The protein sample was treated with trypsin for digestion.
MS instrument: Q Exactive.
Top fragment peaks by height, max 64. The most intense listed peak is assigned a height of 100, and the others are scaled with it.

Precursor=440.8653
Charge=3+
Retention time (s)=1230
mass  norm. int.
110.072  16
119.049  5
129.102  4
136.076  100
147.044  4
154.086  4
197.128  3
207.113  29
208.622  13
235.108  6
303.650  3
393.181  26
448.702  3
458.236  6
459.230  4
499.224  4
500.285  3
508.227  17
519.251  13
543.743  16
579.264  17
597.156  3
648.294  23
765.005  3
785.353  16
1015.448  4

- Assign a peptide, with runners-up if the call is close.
  #1 YAATEHEEQSR	0.99

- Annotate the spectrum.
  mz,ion
110.072,imm(H)
136.076,imm(Y)
207.113,a2
235.108,b2
393.181,y6 2+
448.702,y7-H2O 2+
499.224,y8-H2O 2+
508.227,y8 2+
519.251,y4
543.743,y9 2+
579.264,y10 2+
648.294,y5
785.353,y6
1015.448,y8

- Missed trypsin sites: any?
  Missed sites: 0.

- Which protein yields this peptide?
  6-deoxyerythronolide-B synthase (RAM_03155, A0A9R0NR57), residues 509 to 519.

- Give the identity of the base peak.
  It is imm(Y) at m/z 136.076: the immonium ion of tyrosine.